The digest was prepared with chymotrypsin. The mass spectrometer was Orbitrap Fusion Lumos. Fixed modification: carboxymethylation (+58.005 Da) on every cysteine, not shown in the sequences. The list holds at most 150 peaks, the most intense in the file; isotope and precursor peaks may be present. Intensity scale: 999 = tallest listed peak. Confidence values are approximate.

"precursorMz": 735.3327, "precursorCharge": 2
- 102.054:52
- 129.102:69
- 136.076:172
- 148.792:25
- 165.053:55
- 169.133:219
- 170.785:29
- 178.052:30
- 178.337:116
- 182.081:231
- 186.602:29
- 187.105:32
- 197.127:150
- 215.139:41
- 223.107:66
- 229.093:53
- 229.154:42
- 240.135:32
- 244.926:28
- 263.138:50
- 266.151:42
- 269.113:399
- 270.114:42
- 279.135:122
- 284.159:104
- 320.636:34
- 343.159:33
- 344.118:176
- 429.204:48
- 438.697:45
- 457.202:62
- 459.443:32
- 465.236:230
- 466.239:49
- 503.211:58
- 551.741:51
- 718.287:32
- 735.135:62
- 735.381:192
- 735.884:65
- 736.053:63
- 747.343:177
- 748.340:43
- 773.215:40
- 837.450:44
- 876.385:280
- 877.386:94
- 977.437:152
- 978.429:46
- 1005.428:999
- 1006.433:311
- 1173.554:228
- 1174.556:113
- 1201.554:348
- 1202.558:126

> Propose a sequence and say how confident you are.
  RATSCGLEEPVSY (0.99)

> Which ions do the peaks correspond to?
| m/z | ion |
|---|---|
| 182.081 | y1 |
| 269.113 | y2 |
| 465.236 | y4 |
| 747.343 | b7 |
| 876.385 | b8 |
| 438.697 | b8(2+) |
| 1005.428 | b9 |
| 551.741 | b10(2+) |
| 1201.554 | b11 |
| 977.437 | a9 |
| 1173.554 | a11 |
| 169.133 | internal PV-CO |
| 197.127 | internal PV |
| 266.151 | internal PVS-H2O |
| 284.159 | internal PVS |
| 102.054 | imm(E) |
| 136.076 | imm(Y) |
| 270.114 | y2 13C |
| 466.239 | y4 13C |
| 748.340 | b7 13C |
| 877.386 | b8 13C |
| 1006.433 | b9 13C |
| 1174.556 | a11 13C |
| 1202.558 | b11 13C |

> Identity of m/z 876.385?
The peak at m/z 876.385 is the ion b8, which here means the first 8 residues (RATSCGLE), charge 1+.

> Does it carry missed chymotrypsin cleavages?
1, C-terminal to L7.

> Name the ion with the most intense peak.
For m/z 1005.428, the assignment is b9: the first 9 residues (RATSCGLEE), charge 1+.